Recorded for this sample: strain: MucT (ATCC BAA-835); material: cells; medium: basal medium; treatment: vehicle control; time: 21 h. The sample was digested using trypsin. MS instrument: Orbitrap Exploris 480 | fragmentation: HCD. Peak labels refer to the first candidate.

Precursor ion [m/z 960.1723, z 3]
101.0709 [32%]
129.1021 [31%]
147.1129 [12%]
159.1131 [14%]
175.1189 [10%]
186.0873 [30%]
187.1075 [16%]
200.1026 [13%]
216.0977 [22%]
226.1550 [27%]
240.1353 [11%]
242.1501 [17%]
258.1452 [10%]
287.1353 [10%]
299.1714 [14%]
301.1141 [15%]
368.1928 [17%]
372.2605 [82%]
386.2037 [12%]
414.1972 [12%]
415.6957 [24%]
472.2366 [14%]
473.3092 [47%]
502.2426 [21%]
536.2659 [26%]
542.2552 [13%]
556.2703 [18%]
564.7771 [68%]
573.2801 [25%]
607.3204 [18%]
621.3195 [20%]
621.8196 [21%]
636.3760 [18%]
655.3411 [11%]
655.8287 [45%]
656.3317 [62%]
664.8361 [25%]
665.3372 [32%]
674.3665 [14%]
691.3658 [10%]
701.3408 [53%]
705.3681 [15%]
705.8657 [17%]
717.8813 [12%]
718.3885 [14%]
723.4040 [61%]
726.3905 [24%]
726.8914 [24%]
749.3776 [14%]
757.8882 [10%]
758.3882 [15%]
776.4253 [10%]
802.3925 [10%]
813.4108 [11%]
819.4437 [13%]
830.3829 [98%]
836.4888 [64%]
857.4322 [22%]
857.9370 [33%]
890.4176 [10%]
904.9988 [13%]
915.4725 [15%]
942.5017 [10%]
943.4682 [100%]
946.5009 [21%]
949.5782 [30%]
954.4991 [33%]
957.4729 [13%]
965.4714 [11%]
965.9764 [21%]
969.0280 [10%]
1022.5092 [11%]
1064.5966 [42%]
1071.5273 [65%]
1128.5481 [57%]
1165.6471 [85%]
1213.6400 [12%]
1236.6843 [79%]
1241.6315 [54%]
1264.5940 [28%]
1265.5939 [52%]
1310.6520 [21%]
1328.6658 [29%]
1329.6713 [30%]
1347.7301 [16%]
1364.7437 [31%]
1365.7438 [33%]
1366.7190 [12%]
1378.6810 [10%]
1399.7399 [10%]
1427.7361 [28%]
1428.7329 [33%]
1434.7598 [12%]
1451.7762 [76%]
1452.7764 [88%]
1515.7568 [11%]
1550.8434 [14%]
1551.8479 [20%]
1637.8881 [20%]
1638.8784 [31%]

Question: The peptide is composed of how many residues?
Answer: Its length is 26 residues.

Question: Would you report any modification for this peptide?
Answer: No modification to report.

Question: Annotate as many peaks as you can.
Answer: 147.1129 [y1 +K], 372.2605 [y3 +PK], 473.3092 [y4 +T], 636.3760 [y5 +Y], 723.4040 [y6 +S], 836.4888 [y7 +L], 949.5782 [y8 +I], 1064.5966 [y9 +D], 1165.6471 [y10 +T], 1236.6843 [y11 +A], 1364.7437 [y12 +Q], 1451.7762 [y13 +S], 726.3905 [y13 2+], 1550.8434 [y14 +V], 1637.8881 [y15 +S], 819.4437 [y15 2+], 502.2426 [b4], 573.2801 [b5 +A], 701.3408 [b6 +Q], 830.3829 [b7 +E], 415.6957 [b7 2+], 943.4682 [b8 +I], 472.2366 [b8 2+], 1071.5273 [b9 +Q], 536.2659 [b9 2+], 1128.5481 [b10 +G], 564.7771 [b10 2+], 1241.6315 [b11 +L], 621.3195 [b11 2+], 1328.6658 [b12 +S], 664.8361 [b12 2+], 1427.7361 [b13 +V], 757.8882 [b14 2+ +S], 857.4322 [b16 2+ +QA], 965.4714 [b18 2+ +TD], 129.1021 [y1-H2O], 674.3665 [y12-NH3 2+], 1434.7598 [y13-NH3], 717.8813 [y13-NH3 2+], 1310.6520 [b12-H2O], 655.8287 [b12-H2O 2+], 705.3681 [b13-H2O 2+], 749.3776 [b14-NH3 2+], 802.3925 [a7], 915.4725 [a8], 1213.6400 [a11], 1399.7399 [a13], 954.4991 [precursor-NH3 3+], 159.1131 [SV-CO internal], 187.1075 [SV internal], 200.1026 [AQ internal], 216.0977 [SQ internal], 226.1550 [PK internal], 240.1353 [GLS-H2O internal], 242.1501 [IQ internal], 258.1452 [GLS internal], 287.1353 [SQA internal], 299.1714 [VAQ internal], 386.2037 [QGLS internal], 101.0709 [Q immonium], 621.8196 [b11 2+ iso1], 656.3317 [b12-H2O 2+ iso1], 665.3372 [b12 2+ iso1], 705.8657 [b13-H2O 2+ iso1], 718.3885 [y13-NH3 2+ iso1], 726.8914 [y13 2+ iso1], 758.3882 [b14 2+ iso1], 857.9370 [b16 2+ iso1], 965.9764 [b18 2+ iso1], 1329.6713 [b12 iso1], 1365.7438 [y12 iso1], 1428.7329 [b13 iso1], 1452.7764 [y13 iso1], 1551.8479 [y14 iso1], 1638.8784 [y15 iso1]

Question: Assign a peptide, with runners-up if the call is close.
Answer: {"MRDVAQEIQGLSVSQATDILSYTPKK": "secure"}
Likely co-fragmented peptide: NADIQLPVVEMSVDSACK (2+), giving 186.0873 [b2], 301.1141 [b3], 414.1972 [b4], 542.2552 [b5], 655.3411 [b6], 1264.5940 [y12]